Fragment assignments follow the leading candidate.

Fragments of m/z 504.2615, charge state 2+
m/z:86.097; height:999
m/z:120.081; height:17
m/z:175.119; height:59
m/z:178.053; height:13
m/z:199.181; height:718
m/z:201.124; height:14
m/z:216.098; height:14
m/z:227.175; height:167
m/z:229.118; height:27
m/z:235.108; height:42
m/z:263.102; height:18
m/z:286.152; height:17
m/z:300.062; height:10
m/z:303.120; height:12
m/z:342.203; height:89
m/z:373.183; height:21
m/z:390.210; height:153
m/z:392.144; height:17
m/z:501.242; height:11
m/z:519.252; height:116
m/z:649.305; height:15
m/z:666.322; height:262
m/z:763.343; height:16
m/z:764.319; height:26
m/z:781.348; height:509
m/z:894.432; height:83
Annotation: [(175.119, "y1"), (390.210, "y3"), (519.252, "y4"), (666.322, "y5"), (781.348, "y6"), (894.432, "y7"), (227.175, "b2"), (342.203, "b3"), (286.152, "y2-NH3"), (373.183, "y3-NH3"), (501.242, "y4-H2O"), (763.343, "y6-H2O"), (764.319, "y6-NH3"), (199.181, "a2"), (201.124, "internal LD-CO"), (216.098, "internal SQ"), (229.118, "internal LD"), (235.108, "internal DF-CO"), (263.102, "internal DF"), (392.144, "internal DFE"), (86.097, "imm L/I"), (120.081, "imm F")]
Peptide matches:
  LLDFESQR	99%
Modifications: none
Molecular formula: C44H70N12O15
Calculated mass: 1006.5084 Da
Precursor mass error: +0.1 ppm
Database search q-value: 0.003
From protein: Negative regulator of flagellin synthesis (flgM, G3XCL4)
Position in protein: 100-107
Protein's organism: Pseudomonas aeruginosa
Precursor neutral mass: 1006.508 Da
Order not fixed by the main ion series: S6-Q7

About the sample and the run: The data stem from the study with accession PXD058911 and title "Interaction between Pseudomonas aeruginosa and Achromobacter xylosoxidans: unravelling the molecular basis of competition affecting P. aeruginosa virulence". Species in the dataset: Pseudomonas aeruginosa and Achromobacter xylosoxidans. Digestion protease: trypsin. Spectra from Q Exactive HF.